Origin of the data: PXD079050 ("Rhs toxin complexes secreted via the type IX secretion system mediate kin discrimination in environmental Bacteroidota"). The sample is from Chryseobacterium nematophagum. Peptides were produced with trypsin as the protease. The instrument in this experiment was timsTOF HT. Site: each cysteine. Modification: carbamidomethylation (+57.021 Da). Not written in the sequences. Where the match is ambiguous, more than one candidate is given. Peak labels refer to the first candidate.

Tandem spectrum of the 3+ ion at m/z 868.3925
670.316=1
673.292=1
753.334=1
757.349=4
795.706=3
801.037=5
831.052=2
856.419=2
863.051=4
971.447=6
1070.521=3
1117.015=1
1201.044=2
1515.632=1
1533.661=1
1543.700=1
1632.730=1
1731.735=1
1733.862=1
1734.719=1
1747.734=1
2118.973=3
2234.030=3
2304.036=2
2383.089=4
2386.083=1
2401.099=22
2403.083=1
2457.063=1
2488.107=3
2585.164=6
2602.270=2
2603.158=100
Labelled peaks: 670.316 y5; 673.292 b7; 757.349 y6; 801.037 y21+++; 856.419 y7; 971.447 y8; 1070.521 y9; 1117.015 y19++; 1201.044 y21++; 1515.632 b14-H2O; 1533.661 b14; 1632.730 b15; 1747.734 b16; 2118.973 y18; 2304.036 y20; 2383.089 y21-H2O; 2401.099 y21; 2457.063 b22; 2488.107 y22; 2603.158 parent
Proposed peptides: {"N[+0.9840]SPANTSTKDLENCVDVSEHQEK": "fairly high"}
Modifications: deamidation on N1; Elemental formula: C104H167N31O45S; Monoisotopic mass: 2602.1453 Da; Share of listed intensity explained: 85%; Bonds covered: 12 of 22; Source protein: Thiol-activated cytolysin (D1632_04110, A0A3M7LGC3); Residues: 54-76; Protein's organism: Chryseobacterium nematophagum; Observed mass: 2602.156 Da